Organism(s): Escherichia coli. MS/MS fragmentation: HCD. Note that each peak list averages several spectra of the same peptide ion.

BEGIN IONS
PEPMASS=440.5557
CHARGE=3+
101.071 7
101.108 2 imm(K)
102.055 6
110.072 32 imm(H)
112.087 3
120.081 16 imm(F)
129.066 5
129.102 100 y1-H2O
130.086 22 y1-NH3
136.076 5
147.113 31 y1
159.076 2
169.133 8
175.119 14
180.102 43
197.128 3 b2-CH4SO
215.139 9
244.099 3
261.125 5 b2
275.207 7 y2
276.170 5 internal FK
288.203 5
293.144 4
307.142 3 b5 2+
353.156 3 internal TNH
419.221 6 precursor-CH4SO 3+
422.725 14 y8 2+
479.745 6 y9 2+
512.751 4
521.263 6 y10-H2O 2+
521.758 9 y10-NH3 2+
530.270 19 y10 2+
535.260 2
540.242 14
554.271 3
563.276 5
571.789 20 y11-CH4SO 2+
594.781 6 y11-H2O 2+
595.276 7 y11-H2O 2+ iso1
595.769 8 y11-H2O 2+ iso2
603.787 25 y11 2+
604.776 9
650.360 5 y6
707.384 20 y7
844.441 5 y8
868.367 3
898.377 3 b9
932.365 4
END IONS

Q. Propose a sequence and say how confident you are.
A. LM[Oxidation]TNHGGGNFKK, probability 0.99

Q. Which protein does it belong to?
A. Histidine--tRNA ligase (hisS, P60906), residues 360 to 371.

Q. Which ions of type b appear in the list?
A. b2, b5 and b9.

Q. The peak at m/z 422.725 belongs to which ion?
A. The m/z 422.725 peak is y8 2+, meaning the last 8 residues (HGGGNFKK), charge 2+.